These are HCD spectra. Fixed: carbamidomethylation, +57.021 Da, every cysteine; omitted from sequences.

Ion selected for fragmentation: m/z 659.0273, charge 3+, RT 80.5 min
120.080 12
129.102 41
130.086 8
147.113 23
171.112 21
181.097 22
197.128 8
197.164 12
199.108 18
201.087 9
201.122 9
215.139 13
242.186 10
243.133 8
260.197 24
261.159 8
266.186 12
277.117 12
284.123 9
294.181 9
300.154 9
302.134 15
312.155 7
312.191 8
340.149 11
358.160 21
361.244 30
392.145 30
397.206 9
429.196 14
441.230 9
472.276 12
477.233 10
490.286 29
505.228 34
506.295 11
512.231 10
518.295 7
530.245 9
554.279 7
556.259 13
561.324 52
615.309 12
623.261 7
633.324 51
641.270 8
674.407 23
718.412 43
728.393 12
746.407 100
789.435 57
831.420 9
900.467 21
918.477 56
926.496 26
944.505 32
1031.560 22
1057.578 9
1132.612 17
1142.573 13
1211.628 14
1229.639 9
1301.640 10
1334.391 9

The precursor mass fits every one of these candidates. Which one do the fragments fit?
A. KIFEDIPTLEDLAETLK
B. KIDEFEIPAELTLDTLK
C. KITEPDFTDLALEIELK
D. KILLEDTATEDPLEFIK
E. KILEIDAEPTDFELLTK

KIFEDIPTLEDLAETLK, choice A. Matched b and y ions stand at 15 for A, 5 for B, 5 for C, 5 for D and 3 for E.

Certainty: almost certain, 99%
What each peak is: 746.407 [b6] | 789.435 [y7] | 918.477 [y8] | 561.324 [y5] | 633.324 [b5] | 718.412 [a6] | 129.102 [y1-H2O] | 505.228 [internal IFED] | 944.505 [b8] | 361.244 [y3] | 392.145 [internal FED] | 490.286 [y4] | 926.496 [b8-H2O] | 260.197 [y2] | 147.113 [y1] | 674.407 [y6] | 181.097 [internal PT-H2O] | 1031.560 [y9] | 358.160 [internal EDI] | 900.467 [y8-H2O] | 171.112 [internal PT-CO] | 199.108 [internal PT] | 1132.612 [y10] | 302.134 [internal AET] | 429.196 [internal EDLA] | 556.259 [internal PTLED] | 215.139 [internal TL] | 728.393 [b6-H2O] | 120.080 [imm F] | 472.276 [y4-H2O] | 277.117 [internal FE] | 615.309 [b5-H2O] | 340.149 [internal EDI-H2O] | 242.186 [b2] | 441.230 [internal PTLE] | 294.181 [internal IPT-H2O] | 300.154 [internal DLA] | 284.123 [internal AET-H2O] | 201.087 [internal AE] | 261.159 [internal IF] | 197.128 [internal TL-H2O] | 130.086 [y1-NH3] | 243.133 [internal LE] | 312.191 [internal IPT] | 518.295 [b4]